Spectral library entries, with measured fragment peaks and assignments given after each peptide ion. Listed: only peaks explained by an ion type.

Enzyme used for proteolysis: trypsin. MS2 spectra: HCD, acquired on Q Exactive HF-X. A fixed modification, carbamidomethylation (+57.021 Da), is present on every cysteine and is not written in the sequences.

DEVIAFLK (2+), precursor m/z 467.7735
102.057[72] "Imm-E" / 120.083[117] "Imm-F" / 129.104[120] "y1-H2O" / 130.088[103] "y1-NH3" / 147.115[222] "y1" / 185.131[39] "internal IA" / 185.168[84] "internal VI-CO" / 191.120[19] "internal AF-CO" /
201.127[19] "internal EV-CO" / 213.163[69] "internal VI" / 217.085[958] "a2" / 219.116[59] "internal AF" / 229.122[16] "internal EV" / 233.168[39] "internal FL-CO" / 242.189[41] "y2-H2O" / 245.080[999] "b2" /
260.201[273] "y2" / 261.163[24] "internal FL" / 284.201[114] "internal VIA" / 324.195[17] "internal EVI-H2O" / 326.139[22] "b3-H2O" / 332.201[219] "internal IAF" / 342.206[25] "internal EVI" / 344.150[137] "b3" /
407.271[215] "y3" / 431.272[113] "internal VIAF" / 445.286[51] "internal IAFL" / 478.309[405] "y4" / 591.395[611] "y5" / 690.465[540] "y6"
Assignment confidence: firm

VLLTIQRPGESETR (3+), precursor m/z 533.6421
175.121[152] "y1" / 185.167[477] "a2" / 213.163[310] "b2" / 276.172[200] "y2" / 530.268[94] "y9^2+" / 586.812[201] "y10^2+" / 637.337[604] "y11^2+" / 684.873[91] "y12-H2O^2+" /
693.880[999] "y12^2+" / 750.424[162] "y13^2+" / 775.370[75] "y7"
Assignment confidence: firm

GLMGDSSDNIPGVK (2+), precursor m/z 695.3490
104.055[519] "Imm-M" / 129.104[89] "y1-H2O" / 130.088[45] "y1-NH3" / 143.120[311] "a2" / 147.115[114] "y1" / 171.115[187] "b2" / 254.153[56] "internal PGV" / 302.159[36] "b3" /
303.208[48] "y3" / 304.100[134] "internal MGD" / 400.261[999] "y4" / 513.347[36] "y5" / 610.289[35] "y12^2+" / 627.393[62] "y6" / 742.422[68] "y7" / 829.453[109] "y8" /
916.486[185] "y9" / 1031.513[116] "y10" / 1071.513[30] "y11-NH3" / 1088.537[368] "y11" / 1219.577[88] "y12"
Assignment confidence: firm

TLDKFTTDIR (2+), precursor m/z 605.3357
120.083[103] "Imm-F" / 175.122[183] "y1" / 187.147[504] "a2" / 215.142[157] "b2" / 244.133[204] "internal DK" / 288.207[999] "y2" / 312.160[33] "b3-H2O" / 330.171[137] "b3" /
440.755[65] "y7^2+" / 498.269[101] "y8^2+" / 504.284[49] "y4" / 546.296[33] "y9-NH3^2+" / 554.812[42] "y9^2+" / 587.329[77] "b5-H2O" / 596.327[52] "prec-H2O^2+" / 752.404[402] "y6" /
880.498[111] "y7" / 904.451[38] "b8-H2O" / 922.468[80] "b8" / 995.528[232] "y8"
Assignment confidence: firm

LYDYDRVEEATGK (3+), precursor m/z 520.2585
102.057[35] "Imm-E" / 129.104[407] "y1-H2O" / 130.088[228] "y1-NH3" / 136.078[999] "Imm-Y" / 147.115[286] "y1" / 186.127[88] "y2-H2O" / 204.138[335] "y2" / 249.163[655] "a2" /
251.106[71] "internal YD-CO" / 277.159[75] "b2" / 279.102[61] "internal YD" / 305.187[179] "y3" / 376.224[99] "y4" / 445.247[93] "y8^2+" / 502.762[55] "y9^2+" / 505.269[56] "y5" /
584.294[332] "y10^2+" / 632.803[78] "y11-H2O^2+" / 641.808[923] "y11^2+" / 714.333[67] "y12-H2O^2+" / 723.341[643] "y12^2+"
Assignment confidence: firm